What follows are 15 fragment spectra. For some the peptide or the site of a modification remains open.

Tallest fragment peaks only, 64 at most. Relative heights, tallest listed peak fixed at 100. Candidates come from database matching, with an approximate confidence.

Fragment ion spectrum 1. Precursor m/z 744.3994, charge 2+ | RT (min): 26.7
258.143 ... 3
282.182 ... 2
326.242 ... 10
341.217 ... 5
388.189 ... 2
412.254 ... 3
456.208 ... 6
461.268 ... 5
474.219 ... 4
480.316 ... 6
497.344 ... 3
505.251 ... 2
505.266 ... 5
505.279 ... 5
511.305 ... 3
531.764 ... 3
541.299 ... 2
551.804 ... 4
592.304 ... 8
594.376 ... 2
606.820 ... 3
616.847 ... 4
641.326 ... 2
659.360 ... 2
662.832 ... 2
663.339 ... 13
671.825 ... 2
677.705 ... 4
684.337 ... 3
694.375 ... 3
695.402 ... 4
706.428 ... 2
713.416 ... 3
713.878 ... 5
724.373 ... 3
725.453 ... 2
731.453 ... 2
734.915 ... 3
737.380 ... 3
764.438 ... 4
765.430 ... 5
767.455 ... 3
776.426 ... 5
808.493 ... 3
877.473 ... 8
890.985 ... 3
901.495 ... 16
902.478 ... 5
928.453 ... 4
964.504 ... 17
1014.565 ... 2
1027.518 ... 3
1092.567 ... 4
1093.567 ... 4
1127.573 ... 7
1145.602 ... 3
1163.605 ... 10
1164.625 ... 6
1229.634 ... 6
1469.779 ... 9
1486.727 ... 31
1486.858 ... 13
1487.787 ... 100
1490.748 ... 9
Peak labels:
ion	m/z
y(5)	461.268
y(8) +GFV	764.438
y(9) +H	901.495
y(10) +L	1014.565
b(2) +(+57.02)-SL	258.143
b(4) +ES	474.219
b(6) +LH	724.373
b(8) +GF	928.453
b(9) +V	1027.518
y(12)-H2O 2+	606.820
b(4)-H2O	456.208
b(9)-H2O 2+	505.266
precursor	1487.787
Proposed sequence: (+57.02)-SLESLHGFVAAATK (outside chance, 35%); else something unlisted (favoured, 65%)
Neutral mass: 1486.784 Da

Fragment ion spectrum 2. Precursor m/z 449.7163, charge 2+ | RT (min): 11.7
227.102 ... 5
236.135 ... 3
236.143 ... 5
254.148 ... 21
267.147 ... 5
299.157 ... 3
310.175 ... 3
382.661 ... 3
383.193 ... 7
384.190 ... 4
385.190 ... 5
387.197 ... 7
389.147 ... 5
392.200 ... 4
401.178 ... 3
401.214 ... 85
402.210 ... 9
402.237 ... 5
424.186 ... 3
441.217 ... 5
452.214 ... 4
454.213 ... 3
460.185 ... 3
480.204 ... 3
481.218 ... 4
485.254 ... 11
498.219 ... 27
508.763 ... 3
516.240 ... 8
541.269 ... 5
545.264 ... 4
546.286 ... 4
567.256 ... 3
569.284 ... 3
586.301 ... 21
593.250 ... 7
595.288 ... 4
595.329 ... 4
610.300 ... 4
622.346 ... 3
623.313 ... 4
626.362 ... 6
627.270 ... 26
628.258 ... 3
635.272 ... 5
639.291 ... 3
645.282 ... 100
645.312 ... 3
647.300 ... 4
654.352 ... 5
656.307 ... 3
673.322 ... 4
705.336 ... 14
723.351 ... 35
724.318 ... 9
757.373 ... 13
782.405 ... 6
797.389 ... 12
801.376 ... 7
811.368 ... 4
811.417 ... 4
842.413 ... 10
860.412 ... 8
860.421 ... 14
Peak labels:
ion	m/z
y(3) +PER	401.214
y(4) +D	516.240
y(5) +E	645.282
b(3) +T(-18.01)GL	254.148
b(4) +E	383.193
b(5) +D	498.219
b(7) +PE	724.318
y(3)-NH3	384.190
y(5)-H2O	627.270
y(5)-NH3	628.258
b(5)-H2O	480.204
PE internal	227.102
Proposed sequence: T(-18.01)GLEDPER (favoured, 80%); else something unlisted (outside chance, 20%)
Neutral mass: 897.418 Da

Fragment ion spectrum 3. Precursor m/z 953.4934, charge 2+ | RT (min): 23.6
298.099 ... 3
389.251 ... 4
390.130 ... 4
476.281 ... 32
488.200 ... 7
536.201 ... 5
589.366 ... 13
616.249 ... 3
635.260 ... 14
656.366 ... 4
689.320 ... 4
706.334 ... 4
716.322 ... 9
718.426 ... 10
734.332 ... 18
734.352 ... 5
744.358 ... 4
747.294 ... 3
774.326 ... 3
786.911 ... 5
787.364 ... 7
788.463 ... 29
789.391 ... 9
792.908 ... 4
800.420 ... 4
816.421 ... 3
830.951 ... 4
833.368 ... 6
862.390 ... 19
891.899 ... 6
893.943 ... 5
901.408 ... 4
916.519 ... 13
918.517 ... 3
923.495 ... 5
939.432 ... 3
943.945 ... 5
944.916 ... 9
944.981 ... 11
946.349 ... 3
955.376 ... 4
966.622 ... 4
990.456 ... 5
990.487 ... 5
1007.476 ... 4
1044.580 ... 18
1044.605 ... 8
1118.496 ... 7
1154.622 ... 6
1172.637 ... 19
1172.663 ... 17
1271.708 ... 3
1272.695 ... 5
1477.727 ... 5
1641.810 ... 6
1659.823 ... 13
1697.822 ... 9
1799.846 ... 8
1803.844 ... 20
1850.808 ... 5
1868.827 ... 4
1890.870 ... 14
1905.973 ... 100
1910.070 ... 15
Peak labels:
ion	m/z
y(3) +TIR	389.251
y(4) +S	476.281
y(5) +L	589.366
y(7) +AQ	788.463
y(8) +Q	916.519
y(9) +Q	1044.580
y(10) +Q	1172.637
y(11) +V	1271.708
y(13) 2+ +DE(+57.02)	786.911
y(14) +S	1659.823
b(5)	635.260
b(6) +V	734.332
b(7) +Q	862.390
b(8) +Q	990.456
b(9) +Q	1118.496
y(10)-H2O	1154.622
y(14)-H2O	1641.810
b(6)-H2O	716.322
precursor-NH3 2+	944.981
precursor	1905.973
SDE(+57.02)V internal	488.200
FSDE(+57.02) internal	536.201
Proposed sequence: VFSDE(+57.02)VQQQAQLSTIR (uncertain, 40%); else VFSD(+57.02)EVQQQAQLSTIR (outside chance, 25%); else (+57.02)-VFSDEVQQQAQLSTIR (outside chance, 5%); else something unlisted (outside chance, 30%)
Positional isomers that this scan does not fully resolve.
Neutral mass: 1904.972 Da

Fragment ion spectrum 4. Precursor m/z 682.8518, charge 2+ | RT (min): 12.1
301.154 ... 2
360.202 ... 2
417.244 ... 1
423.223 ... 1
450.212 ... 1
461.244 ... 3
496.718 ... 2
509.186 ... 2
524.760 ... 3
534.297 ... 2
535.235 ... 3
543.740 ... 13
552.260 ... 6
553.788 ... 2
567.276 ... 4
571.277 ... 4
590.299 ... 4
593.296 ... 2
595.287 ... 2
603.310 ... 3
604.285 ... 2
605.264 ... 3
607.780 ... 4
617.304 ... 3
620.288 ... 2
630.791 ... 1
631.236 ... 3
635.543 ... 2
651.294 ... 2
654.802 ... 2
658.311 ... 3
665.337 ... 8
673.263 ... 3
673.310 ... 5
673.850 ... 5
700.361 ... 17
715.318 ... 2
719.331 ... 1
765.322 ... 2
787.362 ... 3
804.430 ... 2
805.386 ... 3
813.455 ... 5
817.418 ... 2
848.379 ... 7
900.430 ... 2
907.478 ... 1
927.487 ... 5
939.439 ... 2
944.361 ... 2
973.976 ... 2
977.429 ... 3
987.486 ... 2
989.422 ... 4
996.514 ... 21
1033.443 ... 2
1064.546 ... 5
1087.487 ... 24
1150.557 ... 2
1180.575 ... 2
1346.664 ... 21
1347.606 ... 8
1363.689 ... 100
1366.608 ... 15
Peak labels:
ion	m/z
y(3) +LER	417.244
y(5) +GE	603.310
y(6) +P	700.361
y(7) +I	813.455
y(8) +N	927.487
y(9) +H	1064.546
y(10) 2+ +D	590.299
b(2) +K(+57.02)D	301.154
b(4) +HN	552.260
b(5) +I	665.337
b(4)-NH3	535.235
precursor-H2O 2+	673.850
Proposed sequence: K(+57.02)DHNIPGELER (uncertain, 55%); else (+57.02)-KDHNIPGELER (outside chance, 20%); else KD(+57.02)HNIPGELER (outside chance, 15%)
Positional isomers that this scan does not fully resolve.
From protein: Myosin-10 (Myh10, Q61879) | Protein positions: 206-216 | Neutral mass: 1363.689 Da

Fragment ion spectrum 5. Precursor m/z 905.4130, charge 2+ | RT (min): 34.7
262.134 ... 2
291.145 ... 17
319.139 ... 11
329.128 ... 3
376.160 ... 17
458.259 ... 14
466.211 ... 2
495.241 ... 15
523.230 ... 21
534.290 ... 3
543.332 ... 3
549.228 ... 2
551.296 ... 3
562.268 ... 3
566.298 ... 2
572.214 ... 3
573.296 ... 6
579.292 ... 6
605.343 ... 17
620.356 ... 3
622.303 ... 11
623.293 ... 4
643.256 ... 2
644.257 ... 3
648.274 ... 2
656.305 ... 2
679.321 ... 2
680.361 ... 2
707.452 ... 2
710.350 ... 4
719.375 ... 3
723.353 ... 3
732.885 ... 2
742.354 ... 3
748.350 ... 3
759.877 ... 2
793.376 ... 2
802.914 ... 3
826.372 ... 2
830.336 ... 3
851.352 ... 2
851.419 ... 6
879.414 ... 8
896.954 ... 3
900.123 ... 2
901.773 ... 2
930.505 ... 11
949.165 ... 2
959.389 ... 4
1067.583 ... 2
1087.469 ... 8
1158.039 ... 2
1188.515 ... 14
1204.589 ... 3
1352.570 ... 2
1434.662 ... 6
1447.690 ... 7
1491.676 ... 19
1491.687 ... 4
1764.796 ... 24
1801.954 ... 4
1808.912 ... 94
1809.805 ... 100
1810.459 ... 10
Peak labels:
ion	m/z
y(4)	458.259
y(5) +D	573.296
y(6) +H	710.350
y(9) +FDD	1087.469
y(10) +T	1188.515
b(6)	622.303
b(7) +T	723.353
b(12)	1352.570
Proposed sequence: RGFGFGTFDDHDPVDK (uncertain, 40%); else something unlisted (uncertain, 60%)
Neutral mass: 1808.811 Da

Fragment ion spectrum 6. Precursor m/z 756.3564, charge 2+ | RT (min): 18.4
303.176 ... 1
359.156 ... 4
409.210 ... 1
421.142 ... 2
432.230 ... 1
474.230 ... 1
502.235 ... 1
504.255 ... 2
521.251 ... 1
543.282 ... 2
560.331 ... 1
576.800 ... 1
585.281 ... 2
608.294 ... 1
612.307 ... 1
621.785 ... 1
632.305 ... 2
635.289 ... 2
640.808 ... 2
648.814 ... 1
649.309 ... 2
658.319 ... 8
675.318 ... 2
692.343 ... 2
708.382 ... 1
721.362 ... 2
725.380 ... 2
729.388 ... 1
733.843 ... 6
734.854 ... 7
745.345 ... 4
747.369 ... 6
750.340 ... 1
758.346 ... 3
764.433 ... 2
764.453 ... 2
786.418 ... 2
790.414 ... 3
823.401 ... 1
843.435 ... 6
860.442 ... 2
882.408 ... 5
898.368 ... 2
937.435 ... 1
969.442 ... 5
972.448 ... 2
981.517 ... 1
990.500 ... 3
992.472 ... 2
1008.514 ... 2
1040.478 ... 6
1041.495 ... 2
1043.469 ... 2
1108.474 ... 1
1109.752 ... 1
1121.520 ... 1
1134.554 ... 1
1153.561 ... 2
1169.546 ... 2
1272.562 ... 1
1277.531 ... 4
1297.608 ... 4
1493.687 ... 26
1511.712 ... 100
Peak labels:
ion	m/z
y(2) +QR	303.176
y(5) +PEE	658.319
y(6) +S	745.345
y(7) +H	882.408
y(8) +S	969.442
y(9) +A	1040.478
y(10) +L	1153.561
b(3) +ETQ	359.156
b(5) +LA	543.282
y(11)-H2O 2+	632.305
b(6)-H2O	612.307
b(7)-NH3	750.340
precursor	1511.712
Proposed sequence: ETQLASHSPEEQR (probable, 90%)
Monoisotopic mass: 1510.7012 Da | Precursor error: -2.0 ppm | From protein: LIM domain only 7 (Lmo7, A0AAQ4VMW3) | Protein positions: 806-818 | Neutral mass: 1510.698 Da

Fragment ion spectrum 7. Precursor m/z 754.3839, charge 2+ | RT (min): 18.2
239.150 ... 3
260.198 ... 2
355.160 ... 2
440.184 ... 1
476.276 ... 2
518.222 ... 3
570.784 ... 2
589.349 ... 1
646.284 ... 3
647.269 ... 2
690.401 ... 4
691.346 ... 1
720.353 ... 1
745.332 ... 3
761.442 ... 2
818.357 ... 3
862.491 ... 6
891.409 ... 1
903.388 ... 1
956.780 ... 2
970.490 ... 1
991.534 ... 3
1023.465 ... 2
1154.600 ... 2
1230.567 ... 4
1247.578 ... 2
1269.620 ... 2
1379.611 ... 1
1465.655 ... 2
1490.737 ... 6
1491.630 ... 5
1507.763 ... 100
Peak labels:
ion	m/z
y(2) +IK	260.198
y(4) +SE	476.276
y(5) +L	589.349
y(6) +T	690.401
y(7) +A	761.442
y(8) +T	862.491
y(9) +E	991.534
y(10) +Y	1154.600
b(5)	646.284
b(7) +TA	818.357
b(2)-H2O	239.150
b(11)-H2O	1230.567
precursor	1507.763
Proposed sequence: QKD(-18.01)YETATLSEIK (uncertain, 55%); else something unlisted (uncertain, 45%)
Neutral mass: 1506.753 Da

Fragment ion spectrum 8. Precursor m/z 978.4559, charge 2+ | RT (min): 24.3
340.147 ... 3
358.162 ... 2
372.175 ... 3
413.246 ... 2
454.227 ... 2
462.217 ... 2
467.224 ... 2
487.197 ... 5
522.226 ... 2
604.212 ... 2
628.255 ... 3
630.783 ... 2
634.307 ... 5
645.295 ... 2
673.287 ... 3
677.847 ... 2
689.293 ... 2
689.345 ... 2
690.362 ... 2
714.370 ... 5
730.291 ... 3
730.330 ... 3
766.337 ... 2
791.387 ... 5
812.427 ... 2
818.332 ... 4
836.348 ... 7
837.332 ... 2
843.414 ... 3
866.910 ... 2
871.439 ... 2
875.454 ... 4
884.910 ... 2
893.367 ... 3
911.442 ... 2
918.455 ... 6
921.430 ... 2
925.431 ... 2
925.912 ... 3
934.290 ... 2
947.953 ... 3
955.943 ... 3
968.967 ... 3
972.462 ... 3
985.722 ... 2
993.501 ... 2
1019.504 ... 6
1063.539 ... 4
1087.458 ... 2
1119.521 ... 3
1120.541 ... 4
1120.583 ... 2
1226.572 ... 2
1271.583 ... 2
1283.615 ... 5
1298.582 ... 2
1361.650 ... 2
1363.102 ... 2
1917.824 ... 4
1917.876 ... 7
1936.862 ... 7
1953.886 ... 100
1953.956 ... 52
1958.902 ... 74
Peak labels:
ion	m/z
y(5)	689.345
y(7) +QT	918.455
y(8) +T	1019.504
y(9) +T	1120.541
y(10) +Y	1283.615
b(3) +EVE	358.162
b(5) +EW	673.287
b(6) +Y	836.348
b(3)-H2O	340.147
b(6)-H2O	818.332
Proposed sequence: EVEEWYTTQTE(+57.02)ELNK (outside chance, 15%); else EVEEWYTTQTEE(+57.02)LNK (outside chance, 15%); else something unlisted (favoured, 70%)
Positional isomers that this scan does not fully resolve.
Neutral mass: 1954.897 Da

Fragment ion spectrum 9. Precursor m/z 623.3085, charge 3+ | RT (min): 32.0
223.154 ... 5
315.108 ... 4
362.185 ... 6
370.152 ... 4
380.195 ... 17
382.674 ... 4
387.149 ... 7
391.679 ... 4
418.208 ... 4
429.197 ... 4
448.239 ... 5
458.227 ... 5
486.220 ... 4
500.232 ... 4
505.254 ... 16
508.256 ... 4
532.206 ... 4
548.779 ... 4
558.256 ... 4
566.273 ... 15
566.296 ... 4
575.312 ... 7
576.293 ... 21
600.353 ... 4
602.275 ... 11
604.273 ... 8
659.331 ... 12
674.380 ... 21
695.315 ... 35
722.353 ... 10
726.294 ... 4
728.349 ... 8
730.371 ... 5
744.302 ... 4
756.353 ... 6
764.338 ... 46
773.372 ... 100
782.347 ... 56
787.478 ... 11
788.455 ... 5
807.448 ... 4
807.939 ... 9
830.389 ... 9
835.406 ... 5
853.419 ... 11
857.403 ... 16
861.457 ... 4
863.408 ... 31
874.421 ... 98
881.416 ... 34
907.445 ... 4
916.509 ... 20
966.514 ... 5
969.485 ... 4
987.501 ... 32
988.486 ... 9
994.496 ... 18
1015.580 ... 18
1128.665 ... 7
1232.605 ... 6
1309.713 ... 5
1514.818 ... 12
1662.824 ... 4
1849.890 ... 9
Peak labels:
ion	m/z
y(4)	505.254
y(5) +A	576.293
y(6) +T(-18.01)	659.331
y(7) +N	773.372
y(8) +T	874.421
y(9) +L	987.501
b(3) +HIE	380.195
b(4) +W	566.273
b(5) +E	695.315
b(6) +S	782.347
b(6) 2+	391.679
b(7) +V	881.416
b(8) +L	994.496
y(7)-NH3	756.353
y(8)-NH3	857.403
y(8)-NH3 2+	429.197
y(9)-H2O	969.485
b(3)-H2O	362.185
b(6)-H2O	764.338
b(6)-H2O 2+	382.674
b(7)-H2O	863.408
a(2)	223.154
a(7)	853.419
EWES internal	532.206
IEWE internal	558.256
Proposed sequence: HIEWESVLTNT(-18.01)AGC(+57.02)LR (probable, 90%)
Monoisotopic mass: 1866.9047 Da | Precursor error: -0.5 ppm | Neutral mass: 1866.904 Da

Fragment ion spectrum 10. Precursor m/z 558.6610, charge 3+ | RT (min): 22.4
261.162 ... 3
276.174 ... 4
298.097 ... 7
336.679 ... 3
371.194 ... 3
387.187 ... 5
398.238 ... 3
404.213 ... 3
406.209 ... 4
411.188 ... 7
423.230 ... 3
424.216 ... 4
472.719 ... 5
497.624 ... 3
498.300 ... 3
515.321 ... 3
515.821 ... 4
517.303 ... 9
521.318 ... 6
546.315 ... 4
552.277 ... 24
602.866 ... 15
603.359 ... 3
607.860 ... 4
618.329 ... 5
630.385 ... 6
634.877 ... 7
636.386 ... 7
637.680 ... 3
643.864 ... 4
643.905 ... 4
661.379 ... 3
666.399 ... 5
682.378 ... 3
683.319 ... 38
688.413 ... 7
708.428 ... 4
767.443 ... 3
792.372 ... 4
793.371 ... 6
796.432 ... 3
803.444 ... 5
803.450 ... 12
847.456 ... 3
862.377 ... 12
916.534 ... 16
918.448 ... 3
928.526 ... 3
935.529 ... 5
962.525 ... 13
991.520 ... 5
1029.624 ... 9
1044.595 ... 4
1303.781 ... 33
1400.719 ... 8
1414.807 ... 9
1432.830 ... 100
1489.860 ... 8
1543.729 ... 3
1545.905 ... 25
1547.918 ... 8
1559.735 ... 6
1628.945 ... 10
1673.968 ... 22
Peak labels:
ion	m/z
y(3) +QEK	404.213
y(4) +L	517.303
y(5) +I	630.385
y(6) +H	767.443
y(8) +PA	935.529
y(9) 2+ +R	546.315
y(10) 2+ +I	602.866
y(11) +V	1303.781
y(12) +E	1432.830
y(13) +L	1545.905
b(3) +(+57.02)-ALE	371.194
b(9)	1044.595
y(3)-NH3	387.187
y(12)-H2O	1414.807
precursor	1673.968
EVIR internal	498.300
Proposed sequence: (+57.02)-ALEVIRPAHILQEK (favoured, 70%); else ALE(+57.02)VIRPAHILQEK (outside chance, 15%); else something unlisted (outside chance, 15%)
Positional isomers that this scan does not fully resolve.
From protein: Eukaryotic translation initiation factor 3 subunit A (Eif3a, P23116) | Protein positions: 533-546 | Neutral mass: 1672.961 Da

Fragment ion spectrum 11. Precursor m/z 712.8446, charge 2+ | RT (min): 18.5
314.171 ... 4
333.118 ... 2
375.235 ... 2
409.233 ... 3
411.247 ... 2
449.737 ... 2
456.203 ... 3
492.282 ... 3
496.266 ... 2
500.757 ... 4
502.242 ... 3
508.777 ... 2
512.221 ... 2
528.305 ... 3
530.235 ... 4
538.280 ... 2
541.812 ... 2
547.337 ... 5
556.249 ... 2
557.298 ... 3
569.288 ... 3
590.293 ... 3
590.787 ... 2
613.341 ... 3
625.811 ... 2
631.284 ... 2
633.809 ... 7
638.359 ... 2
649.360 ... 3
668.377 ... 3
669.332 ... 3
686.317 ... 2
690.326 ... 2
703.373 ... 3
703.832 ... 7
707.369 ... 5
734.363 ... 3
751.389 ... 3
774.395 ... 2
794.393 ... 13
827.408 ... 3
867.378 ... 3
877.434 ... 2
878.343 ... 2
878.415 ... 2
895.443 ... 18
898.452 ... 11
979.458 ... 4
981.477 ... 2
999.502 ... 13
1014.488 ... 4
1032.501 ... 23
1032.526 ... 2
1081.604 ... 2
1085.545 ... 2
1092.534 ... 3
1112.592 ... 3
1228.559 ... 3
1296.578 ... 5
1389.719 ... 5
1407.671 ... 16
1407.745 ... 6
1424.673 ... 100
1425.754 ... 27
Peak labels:
ion	m/z
y(4)	547.337
y(5) +C(+57.02)	707.369
y(6) +S	794.393
y(7) +T	895.443
y(8) +H	1032.501
y(9) 2+ +F	590.293
y(10) 2+ +S	633.809
y(11) 2+ +A	669.332
b(5)	530.235
b(6) +T	631.284
b(8) +SC(+57.02)	878.343
y(5)-NH3	690.326
y(7)-H2O	877.434
y(7)-NH3	878.415
y(8)-H2O	1014.488
b(5)-H2O	512.221
a(5)	502.242
precursor-H2O 2+	703.832
precursor	1424.673
Proposed sequence: SASFHTSC(+57.02)FRPK (secure, 99%)
Monoisotopic mass: 1423.6667 Da | Precursor error: +5.6 ppm | From protein: Keratin-associated protein 15-1 (Krtap15-1, Q9QZU5) | Protein positions: 69-80 | Neutral mass: 1423.675 Da

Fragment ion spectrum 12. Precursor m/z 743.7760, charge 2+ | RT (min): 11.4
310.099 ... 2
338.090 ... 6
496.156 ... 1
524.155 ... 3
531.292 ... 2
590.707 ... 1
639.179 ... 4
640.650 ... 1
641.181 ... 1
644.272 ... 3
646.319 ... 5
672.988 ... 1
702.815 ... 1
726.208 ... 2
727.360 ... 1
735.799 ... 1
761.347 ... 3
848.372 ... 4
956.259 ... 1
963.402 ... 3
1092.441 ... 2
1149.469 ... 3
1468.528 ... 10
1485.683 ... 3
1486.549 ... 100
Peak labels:
ion	m/z
y(4)	531.292
y(5) +D	646.319
y(6) +D	761.347
y(7) +S	848.372
y(8) +D	963.402
y(9) +E	1092.441
y(10) +G	1149.469
b(3) +C(+39.99)GH	338.090
b(5) +GE	524.155
b(6) +D	639.179
b(7) +S	726.208
b(9) +DD	956.259
a(3)	310.099
a(5)	496.156
precursor	1486.549
Proposed sequence: C(+39.99)GHGEDSDDLNER (favoured, 70%); else something unlisted (outside chance, 30%)
Neutral mass: 1485.537 Da

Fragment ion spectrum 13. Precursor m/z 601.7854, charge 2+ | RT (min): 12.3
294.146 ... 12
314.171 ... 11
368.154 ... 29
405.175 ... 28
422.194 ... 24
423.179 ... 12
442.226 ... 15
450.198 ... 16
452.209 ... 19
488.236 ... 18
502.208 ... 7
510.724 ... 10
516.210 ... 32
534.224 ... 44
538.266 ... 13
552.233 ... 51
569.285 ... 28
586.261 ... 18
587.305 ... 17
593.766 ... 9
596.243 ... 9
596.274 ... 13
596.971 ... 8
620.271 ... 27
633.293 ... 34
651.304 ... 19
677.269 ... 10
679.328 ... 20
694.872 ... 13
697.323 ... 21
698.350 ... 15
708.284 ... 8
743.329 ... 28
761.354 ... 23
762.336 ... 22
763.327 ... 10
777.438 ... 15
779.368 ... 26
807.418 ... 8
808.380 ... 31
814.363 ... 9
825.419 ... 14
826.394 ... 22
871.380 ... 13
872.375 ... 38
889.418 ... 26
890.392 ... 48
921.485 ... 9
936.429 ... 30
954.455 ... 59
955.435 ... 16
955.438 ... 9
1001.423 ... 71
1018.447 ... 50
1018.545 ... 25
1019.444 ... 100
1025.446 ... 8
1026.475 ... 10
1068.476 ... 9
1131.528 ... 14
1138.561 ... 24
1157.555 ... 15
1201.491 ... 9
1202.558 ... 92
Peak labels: no ion series assigned
Proposed sequence: unidentified
Neutral mass: 1201.556 Da

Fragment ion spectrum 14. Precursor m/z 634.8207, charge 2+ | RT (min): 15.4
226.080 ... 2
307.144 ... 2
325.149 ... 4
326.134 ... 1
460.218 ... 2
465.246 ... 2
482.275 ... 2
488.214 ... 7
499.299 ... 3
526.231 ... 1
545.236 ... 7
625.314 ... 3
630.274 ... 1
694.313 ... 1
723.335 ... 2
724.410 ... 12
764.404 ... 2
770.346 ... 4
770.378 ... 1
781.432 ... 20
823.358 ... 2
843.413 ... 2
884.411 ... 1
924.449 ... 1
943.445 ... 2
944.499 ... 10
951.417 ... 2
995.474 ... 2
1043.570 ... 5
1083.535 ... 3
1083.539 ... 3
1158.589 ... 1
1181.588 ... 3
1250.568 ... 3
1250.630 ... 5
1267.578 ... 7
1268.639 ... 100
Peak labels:
ion	m/z
y(4)	499.299
y(6) +PQ	724.410
y(7) +G	781.432
y(8) +Y	944.499
y(9) +V	1043.570
b(2) +QD(-18.01)	226.080
b(3) +V	325.149
b(4) +Y	488.214
b(5) +G	545.236
b(7) +PQ	770.346
y(4)-NH3	482.275
y(7)-NH3	764.404
b(3)-H2O	307.144
a(4)	460.218
precursor	1268.639
Proposed sequence: QD(-18.01)VYGPQPQVR (favoured, 75%); else something unlisted (outside chance, 25%)
Neutral mass: 1267.627 Da

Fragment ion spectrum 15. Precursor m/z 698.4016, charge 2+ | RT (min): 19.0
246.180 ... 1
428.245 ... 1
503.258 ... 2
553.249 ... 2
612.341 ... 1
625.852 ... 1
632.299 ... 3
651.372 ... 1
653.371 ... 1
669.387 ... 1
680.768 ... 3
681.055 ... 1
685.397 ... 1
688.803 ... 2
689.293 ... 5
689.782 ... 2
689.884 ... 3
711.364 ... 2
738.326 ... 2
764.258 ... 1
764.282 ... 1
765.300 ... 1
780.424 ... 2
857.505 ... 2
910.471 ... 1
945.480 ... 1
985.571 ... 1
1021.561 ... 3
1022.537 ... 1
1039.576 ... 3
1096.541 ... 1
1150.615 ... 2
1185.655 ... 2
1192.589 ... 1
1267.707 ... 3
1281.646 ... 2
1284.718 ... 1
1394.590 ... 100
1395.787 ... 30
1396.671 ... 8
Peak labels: no ion series assigned
Proposed sequence: no confident match
Neutral mass: 1394.789 Da

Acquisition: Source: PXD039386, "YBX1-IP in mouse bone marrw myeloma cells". Biological source: Mus musculus. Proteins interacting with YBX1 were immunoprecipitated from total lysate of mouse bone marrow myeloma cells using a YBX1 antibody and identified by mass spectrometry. Cell lysis, YBX1 immunoprecipitation, SDS-PAGE, in-gel reduction (DTT), alkylation (iodoacetamide) and trypsin digestion, peptide extraction with acetonitrile/formic acid; LC-MS/MS on Q Exactive HF. Conditions of this sample: material: bone marrow myeloma cells; treatment: immunoprecipitation with anti-YBX1 antibody; extract: YBX1 immunoprecipitate, in-gel trypsin digest. Enzyme used for proteolysis: trypsin. Acquired on Q Exactive HF with CID.